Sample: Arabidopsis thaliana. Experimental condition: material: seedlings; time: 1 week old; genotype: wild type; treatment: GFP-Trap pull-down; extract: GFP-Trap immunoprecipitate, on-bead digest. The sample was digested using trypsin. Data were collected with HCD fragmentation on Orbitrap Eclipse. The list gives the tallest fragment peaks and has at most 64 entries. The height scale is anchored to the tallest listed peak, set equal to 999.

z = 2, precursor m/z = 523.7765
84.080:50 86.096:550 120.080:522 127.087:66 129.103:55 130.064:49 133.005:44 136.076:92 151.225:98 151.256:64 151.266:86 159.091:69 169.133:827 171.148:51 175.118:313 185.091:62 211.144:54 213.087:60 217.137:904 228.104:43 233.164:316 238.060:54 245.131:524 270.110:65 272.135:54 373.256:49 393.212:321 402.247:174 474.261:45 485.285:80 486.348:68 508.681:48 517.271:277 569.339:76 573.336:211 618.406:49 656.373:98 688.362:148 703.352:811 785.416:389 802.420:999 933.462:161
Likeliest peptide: LMVWDLNR
Certainty: 0.50
Alternative assignments: LMVWDINR (prob. 0.50)
Neutral mass: 1045.538 Da
Annotation (top candidate): 175.118 y1; 402.247 y3; 517.271 y4; 703.352 y5; 802.420 y6; 933.462 y7; 245.131 b2; 272.135 y2-NH3; 217.137 a2; 86.096 imm L/I; 159.091 imm W